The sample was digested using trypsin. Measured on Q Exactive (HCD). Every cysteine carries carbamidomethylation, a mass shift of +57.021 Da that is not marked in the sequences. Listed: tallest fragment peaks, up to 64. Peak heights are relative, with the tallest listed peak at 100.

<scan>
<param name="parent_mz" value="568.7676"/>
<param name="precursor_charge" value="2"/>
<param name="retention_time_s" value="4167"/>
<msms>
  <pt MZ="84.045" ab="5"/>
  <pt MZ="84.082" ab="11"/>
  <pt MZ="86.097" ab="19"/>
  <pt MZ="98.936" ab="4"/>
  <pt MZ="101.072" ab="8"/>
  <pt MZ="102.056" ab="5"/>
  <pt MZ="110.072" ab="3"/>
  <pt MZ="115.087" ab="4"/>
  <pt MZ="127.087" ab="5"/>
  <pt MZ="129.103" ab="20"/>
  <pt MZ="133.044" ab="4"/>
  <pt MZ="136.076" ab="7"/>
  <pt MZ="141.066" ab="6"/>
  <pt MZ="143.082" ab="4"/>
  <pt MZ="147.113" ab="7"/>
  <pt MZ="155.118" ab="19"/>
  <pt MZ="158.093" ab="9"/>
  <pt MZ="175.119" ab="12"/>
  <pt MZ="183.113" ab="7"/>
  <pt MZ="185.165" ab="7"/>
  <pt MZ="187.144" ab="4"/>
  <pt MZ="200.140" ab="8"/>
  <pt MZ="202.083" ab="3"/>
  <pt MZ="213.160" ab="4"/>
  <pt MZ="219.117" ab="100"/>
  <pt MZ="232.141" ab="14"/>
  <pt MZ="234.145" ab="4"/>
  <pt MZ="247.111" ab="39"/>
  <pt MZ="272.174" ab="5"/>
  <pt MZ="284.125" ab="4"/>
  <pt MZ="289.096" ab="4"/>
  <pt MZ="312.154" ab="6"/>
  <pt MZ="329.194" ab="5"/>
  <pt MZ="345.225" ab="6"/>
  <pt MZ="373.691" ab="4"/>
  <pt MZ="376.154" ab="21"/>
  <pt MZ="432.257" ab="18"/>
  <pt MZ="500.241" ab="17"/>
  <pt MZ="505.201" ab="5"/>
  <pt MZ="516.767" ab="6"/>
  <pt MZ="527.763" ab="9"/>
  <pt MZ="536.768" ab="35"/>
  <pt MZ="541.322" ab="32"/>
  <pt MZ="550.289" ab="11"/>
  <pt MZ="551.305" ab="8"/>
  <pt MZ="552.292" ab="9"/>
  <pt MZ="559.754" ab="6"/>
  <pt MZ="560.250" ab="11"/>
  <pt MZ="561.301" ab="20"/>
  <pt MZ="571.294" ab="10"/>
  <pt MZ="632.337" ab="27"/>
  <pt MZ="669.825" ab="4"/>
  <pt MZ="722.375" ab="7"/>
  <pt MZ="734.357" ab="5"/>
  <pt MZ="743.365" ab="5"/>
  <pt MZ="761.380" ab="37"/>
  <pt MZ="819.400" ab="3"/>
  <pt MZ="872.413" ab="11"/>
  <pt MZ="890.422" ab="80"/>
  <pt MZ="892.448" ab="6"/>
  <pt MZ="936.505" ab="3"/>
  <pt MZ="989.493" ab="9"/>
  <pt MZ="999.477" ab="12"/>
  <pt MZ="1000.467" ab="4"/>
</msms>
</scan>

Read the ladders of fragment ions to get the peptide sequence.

The 2+ precursor ion, m/z 568.7676, has neutral mass 1135.521 Da.

y series, C-terminal residue first, counted from water plus a proton (19.018):
y1 175.119: +156.101 = R
y2 232.141: +57.022 = G
y3 345.225: +113.084 = L/I
y4 432.257: +87.032 = S
y5 561.301: +129.044 = E
y6 632.337: +71.036 = A
y7 761.380: +129.043 = E
y8 890.422: +129.042 = E
y9 989.493: +99.071 = V
Whole peptide (MH+) minus the last y ion: 147.03 = M(+15.99)

Stepping through the b ions from the N-terminus, beginning from a proton (1.007):
b2 247.111: +246.104 = tentatively M(+15.99) + V, order unknown
b3 376.154: +129.043 = E
b4 505.201: +129.047 = E

This spectrum was matched to M(+15.99)VEEAESLGR, which has a computed mass of 1135.518 Da. Note that the steps do not separate L from I.

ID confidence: 0.99
Assignments: 84.045 = Imm-E-H2O, 86.097 = Imm-L/I, 102.056 = Imm-E, 158.093 = y1-NH3, 175.119 = y1, 183.113 = b2-CH4SO, 219.117 = a2, 232.141 = y2, 247.111 = b2, 312.154 = b3-CH4SO, 345.225 = y3, 376.154 = b3, 432.257 = y4, 505.201 = b4, 536.768 = prec-CH4SO++, 560.250 = prec-NH3++, 561.301 = y5, 632.337 = y6, 743.365 = y7-H2O, 761.380 = y7, 872.413 = y8-H2O, 890.422 = y8, 989.493 = y9